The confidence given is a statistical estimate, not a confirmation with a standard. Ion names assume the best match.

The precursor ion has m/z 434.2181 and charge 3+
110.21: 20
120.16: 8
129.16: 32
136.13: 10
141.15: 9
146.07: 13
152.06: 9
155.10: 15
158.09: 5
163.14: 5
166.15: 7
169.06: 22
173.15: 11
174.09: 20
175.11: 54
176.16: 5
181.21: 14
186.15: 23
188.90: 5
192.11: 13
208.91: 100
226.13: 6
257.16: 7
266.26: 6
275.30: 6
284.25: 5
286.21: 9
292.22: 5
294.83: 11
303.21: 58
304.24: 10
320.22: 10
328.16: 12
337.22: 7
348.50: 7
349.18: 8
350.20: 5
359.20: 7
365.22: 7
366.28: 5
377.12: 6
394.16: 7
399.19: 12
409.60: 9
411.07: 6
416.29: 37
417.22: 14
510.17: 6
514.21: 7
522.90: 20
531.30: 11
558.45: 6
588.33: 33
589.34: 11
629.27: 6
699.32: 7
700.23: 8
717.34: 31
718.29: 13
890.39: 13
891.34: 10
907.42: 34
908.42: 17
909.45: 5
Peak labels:
ion	m/z
y1	175.11
y2	303.21
y2(2+)	152.06
y3	416.29
y3(2+)	208.91
y4	531.30
y4(2+)	266.26
y5	588.33
y5(2+)	294.83
y6	717.34
y6(2+)	359.20
y7	907.42
y8(2+)	522.90
y9(2+)	558.45
b2	186.15
b3	257.16
b3(2+)	129.16
b4	394.16
y3-NH3	399.19
y6-H2O	699.32
y7-NH3	890.39
b2-NH3	169.06
immonium H	110.21
y3 13C	417.22
y5 13C	589.34
y6 13C	718.29
y7 13C	908.42
Sequence: GQAHW[Trp->Kynurenin]EGDIKR, very likely, 90%
Modifications: oxidation to kynurenine on W5
Precursor mass error: +0.4 ppm
Matched intensity: 67%
Cleavages seen: 9 of 10
From protein: Peroxiredoxin OsmC (osmC, P0C0L2)
Protein positions: 7-17
Organism: Escherichia coli
Precursor neutral mass: 1299.632 Da
Stretches of unproven order: G1-Q2

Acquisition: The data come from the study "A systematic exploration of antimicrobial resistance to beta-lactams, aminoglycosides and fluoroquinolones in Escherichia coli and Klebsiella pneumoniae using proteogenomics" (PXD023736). This sample is of Escherichia coli origin. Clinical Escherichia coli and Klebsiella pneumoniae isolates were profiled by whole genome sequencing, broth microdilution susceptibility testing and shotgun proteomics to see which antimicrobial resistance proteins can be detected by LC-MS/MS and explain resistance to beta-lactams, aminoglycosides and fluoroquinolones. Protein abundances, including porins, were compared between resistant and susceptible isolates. Sample conditions: material: cell pellet; medium: Mueller-Hinton II broth; time: overnight culture. Digestion protease: trypsin. These are HCD spectra acquired on Orbitrap Fusion Lumos. Expect fragment mass errors of up to 0.5 m/z.